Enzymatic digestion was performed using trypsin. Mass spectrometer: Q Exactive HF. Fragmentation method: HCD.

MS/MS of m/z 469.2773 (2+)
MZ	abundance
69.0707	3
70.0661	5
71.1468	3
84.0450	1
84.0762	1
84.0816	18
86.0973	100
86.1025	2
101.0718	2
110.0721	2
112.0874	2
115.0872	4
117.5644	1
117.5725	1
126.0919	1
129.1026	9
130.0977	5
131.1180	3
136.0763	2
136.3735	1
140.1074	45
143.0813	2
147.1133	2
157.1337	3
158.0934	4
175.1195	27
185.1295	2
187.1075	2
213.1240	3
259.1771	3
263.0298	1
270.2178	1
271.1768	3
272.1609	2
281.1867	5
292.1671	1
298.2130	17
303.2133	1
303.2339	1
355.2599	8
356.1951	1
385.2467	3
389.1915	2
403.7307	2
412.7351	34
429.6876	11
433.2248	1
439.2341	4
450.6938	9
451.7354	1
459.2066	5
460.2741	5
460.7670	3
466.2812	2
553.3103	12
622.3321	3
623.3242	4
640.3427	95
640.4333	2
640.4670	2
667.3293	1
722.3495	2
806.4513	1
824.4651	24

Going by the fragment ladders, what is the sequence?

The precursor appears at m/z 469.2773 with charge 2+; its neutral mass is 936.540 Da.

y ions read from the C-terminal end; the starting point is water plus a proton (19.018):
y1 175.1195: +156.1017 = R
y2 303.2133: +128.0938 = K
y3 466.2812: +163.0679 = Y
y4 553.3103: +87.0291 = S
y5 640.3427: +87.0324 = S
y? 824.4651: +184.1224 = maybe A + L/I; order not shown
The whole peptide (MH+) lies 113.08 above the last y ion, matching L/I

Starting from a proton (1.007), the b series reads from the N-terminus:
b? 298.2130: +297.2057 = a stretch of undetermined residues
b? 385.2467: +87.0337 = S

Together the steps give L<184.1224>SSYKR, with each open stretch written as its mass. Read L as L or I.

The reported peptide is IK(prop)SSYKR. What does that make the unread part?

184.1224 = K(prop) (calculated 184.121)
The whole peptide comes to 936.539 Da, against 936.540 measured.

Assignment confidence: very likely
Fragment annotation: immonium K-NH3 (84.0816) | immonium L/I (86.0973) | immonium R-NH3 (112.0874) | immonium Y (136.0763) | y1-NH3 (158.0934) | y1 (175.1195) | a2 (270.2178) | K(prop)S internal (272.1609) | b2-NH3 (281.1867) | YK internal (292.1671) | b2 (298.2130) | y2 (303.2133) | b3 (385.2467) | y6-H2O++ (403.7307) | y6++ (412.7351) | precursor-H2O++ (460.2741) | precursor-NH3++ (460.7670) | y3 (466.2812) | y4 (553.3103) | y5-H2O (622.3321) | y5 (640.3427) | y6-H2O (806.4513) | y6 (824.4651)